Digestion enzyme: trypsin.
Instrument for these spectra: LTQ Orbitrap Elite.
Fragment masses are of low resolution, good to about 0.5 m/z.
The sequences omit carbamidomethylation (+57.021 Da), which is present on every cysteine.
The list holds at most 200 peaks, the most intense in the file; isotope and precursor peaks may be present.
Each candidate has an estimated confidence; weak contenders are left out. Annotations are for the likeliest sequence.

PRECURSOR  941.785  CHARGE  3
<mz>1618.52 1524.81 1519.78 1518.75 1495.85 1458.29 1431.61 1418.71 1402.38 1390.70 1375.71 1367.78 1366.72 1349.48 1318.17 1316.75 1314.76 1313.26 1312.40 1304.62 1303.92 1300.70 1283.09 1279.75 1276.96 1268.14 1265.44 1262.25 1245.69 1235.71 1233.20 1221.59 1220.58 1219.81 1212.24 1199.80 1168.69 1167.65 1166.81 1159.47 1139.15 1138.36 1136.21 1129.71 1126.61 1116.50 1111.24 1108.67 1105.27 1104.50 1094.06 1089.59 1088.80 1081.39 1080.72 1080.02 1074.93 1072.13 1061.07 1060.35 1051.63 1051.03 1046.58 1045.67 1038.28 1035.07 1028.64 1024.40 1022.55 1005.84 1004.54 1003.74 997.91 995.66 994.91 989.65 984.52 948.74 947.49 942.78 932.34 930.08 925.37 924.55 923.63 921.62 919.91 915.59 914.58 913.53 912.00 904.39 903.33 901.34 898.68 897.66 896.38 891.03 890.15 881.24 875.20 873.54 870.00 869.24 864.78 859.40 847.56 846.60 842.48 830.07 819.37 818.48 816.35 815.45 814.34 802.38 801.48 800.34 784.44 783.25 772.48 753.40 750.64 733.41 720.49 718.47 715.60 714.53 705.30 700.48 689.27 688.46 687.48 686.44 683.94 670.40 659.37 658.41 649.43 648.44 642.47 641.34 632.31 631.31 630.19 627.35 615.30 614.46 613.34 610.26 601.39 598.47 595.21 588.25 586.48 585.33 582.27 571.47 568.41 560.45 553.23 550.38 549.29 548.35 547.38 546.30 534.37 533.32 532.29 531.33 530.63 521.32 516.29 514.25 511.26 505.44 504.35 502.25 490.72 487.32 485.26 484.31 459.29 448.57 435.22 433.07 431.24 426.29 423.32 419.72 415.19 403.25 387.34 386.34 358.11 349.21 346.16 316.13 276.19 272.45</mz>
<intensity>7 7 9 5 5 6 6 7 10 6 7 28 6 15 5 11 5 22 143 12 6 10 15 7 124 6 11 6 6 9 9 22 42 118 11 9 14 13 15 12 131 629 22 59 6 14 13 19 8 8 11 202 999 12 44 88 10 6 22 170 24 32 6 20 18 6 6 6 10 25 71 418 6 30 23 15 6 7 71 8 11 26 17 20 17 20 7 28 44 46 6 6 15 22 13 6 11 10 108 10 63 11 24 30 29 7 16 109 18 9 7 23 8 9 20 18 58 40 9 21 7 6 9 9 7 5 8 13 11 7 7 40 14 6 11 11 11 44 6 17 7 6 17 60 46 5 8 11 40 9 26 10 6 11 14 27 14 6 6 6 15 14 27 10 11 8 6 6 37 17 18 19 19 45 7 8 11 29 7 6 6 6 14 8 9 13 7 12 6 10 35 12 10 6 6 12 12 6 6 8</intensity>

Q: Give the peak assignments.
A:
502.25  y4
658.41  y5
846.60  y14(2+)
890.15  y15(2+)
1003.74  y17(2+)
1060.35  y18(2+)
1088.80  y19(2+)
1138.36  y20(2+)
1219.81  y21(2+)
1276.96  y22(2+)
1312.40  y23(2+)
549.29  b5
818.48  b8
1051.03  y18-H2O(2+)
631.31  b6-NH3
800.34  b8-H2O
801.48  b8-NH3
913.53  b9-H2O
632.31  b6-NH3 M+1
659.37  y5 M+1
802.38  b8-NH3 M+1
819.37  b8 M+1

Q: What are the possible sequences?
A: TVANYVGLINSPEVFDDESDRPETR
Estimated confidence: 99%
Not ruled out: nothing close

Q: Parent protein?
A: Uncharacterized protein (Tb07.13M20.300, Q57YB5), residues 154 to 178.